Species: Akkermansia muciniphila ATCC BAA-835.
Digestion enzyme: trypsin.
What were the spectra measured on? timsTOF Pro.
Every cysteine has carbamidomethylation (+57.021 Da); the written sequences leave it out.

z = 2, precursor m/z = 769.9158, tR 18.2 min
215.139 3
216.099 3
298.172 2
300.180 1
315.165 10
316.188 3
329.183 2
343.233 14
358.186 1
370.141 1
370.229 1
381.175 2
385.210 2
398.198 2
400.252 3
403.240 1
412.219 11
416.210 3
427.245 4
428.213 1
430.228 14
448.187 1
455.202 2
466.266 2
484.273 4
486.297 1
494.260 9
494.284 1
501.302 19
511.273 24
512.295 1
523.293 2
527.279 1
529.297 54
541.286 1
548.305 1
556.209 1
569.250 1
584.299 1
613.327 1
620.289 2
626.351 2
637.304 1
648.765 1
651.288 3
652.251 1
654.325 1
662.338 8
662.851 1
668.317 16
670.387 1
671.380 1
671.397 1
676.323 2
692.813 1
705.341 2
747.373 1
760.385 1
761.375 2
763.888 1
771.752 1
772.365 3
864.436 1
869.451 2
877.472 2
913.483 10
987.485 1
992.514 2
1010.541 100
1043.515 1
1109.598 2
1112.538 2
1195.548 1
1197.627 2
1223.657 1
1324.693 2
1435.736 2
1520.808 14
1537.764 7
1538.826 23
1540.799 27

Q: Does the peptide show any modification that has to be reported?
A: No, nothing to report.

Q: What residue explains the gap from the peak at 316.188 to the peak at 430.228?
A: Gap: 114.040 | Match: asparagine (N) | Residue mass: 114.043

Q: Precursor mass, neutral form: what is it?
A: Neutral mass = 2 × (m/z − 1.00728) = 1537.817 Da.

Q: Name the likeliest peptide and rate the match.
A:
1. TLTNVPGWNNVPVK (confident, 99%)

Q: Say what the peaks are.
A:
215.139  b2
216.099  int(TN)
298.172  b3-18
315.165  int(TNV)
316.188  b3
329.183  int(LTN)
343.233  y3
412.219  b4-18
430.228  b4
455.202  int(PGWN)
501.302  a5
529.297  b5
569.250  int(PGWNN)
626.351  b6
662.851  y12^2
668.317  int(PGWNNV)
670.387  y6
869.451  b8
913.483  y8
1010.541  y9
1109.598  y10
1223.657  y11
1324.693  y12
1538.826  parent

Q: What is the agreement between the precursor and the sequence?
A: Calc. m/z 769.9199, error -5.3 ppm.

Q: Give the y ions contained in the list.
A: y3, y6, y8, y9, y10, y11 and y12.

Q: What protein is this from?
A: ROK family protein (Amuc_0097, B2ULP8), residues 84 to 97.

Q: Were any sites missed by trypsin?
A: None.